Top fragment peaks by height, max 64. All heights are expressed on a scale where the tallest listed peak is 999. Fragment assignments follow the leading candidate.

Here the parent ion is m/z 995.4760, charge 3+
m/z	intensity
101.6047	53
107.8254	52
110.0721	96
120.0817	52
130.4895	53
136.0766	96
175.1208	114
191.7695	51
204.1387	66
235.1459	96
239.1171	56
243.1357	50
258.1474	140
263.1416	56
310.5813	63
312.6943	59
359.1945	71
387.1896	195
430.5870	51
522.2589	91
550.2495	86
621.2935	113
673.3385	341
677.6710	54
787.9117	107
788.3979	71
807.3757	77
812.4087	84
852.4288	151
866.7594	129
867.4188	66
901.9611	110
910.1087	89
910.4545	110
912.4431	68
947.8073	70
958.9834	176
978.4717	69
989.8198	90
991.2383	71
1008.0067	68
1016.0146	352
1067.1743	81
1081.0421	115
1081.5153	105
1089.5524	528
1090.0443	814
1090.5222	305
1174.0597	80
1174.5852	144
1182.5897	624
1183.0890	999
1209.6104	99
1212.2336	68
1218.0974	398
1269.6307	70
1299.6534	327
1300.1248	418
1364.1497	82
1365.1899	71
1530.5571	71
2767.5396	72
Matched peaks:
y1 +R: 175.1208
y11 2+: 673.3385
y13 2+ +TK: 787.9117
y14 2+ +E: 852.4288
y15 2+ +V: 901.9611
y16 2+ +N: 958.9834
y17 2+ +N: 1016.0146
y18 2+ +F: 1089.5524
y19 2+ +W: 1182.5897
y20 2+ +A: 1218.0974
y21 2+ +Y: 1299.6534
y22 2+ +E: 1364.1497
b3 +SGL: 258.1474
b4 +E: 387.1896
b5 +Y: 550.2495
b6 +A: 621.2935
b7 +W: 807.3757
y9-NH3: 1174.5852
y18-NH3 2+: 1081.0421
y19-NH3 2+: 1174.0597
y20-NH3 2+: 1209.6104
a4: 359.1945
a5: 522.2589
prec-NH3 3+: 989.8198
int LE: 243.1357
F immonium: 120.0817
Y immonium: 136.0766
y19 2+ M+1: 1183.0890
Candidate: SGLEYAWFNNVETKPGVGYPREWER
Est. probability: 0.90
Mods: none; Molecular formula: C137H194N36O40; Precursor mass error: -6.4 ppm; Intensity explained: 61%; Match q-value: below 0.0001; Protein: Nitrate reductase (DEACI_1356, A0A8S0VWC2); Location: 34-58; Taxon: Acididesulfobacillus acetoxydans; Order not shown by the fragments: S1-L3, T13-K14, P15-E24

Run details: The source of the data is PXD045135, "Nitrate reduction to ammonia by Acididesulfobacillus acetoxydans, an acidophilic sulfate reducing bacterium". The sample originates from Acididesulfobacillus acetoxydans. Sample details: strain: DSM 29876; material: cells; medium: anoxic basal medium with glycerol and yeast extract; time: mid-exponential phase; treatment: nitrate as electron acceptor (20 mM nitrate). Protein digestion was performed with trypsin. These are HCD spectra acquired on Orbitrap Exploris 480.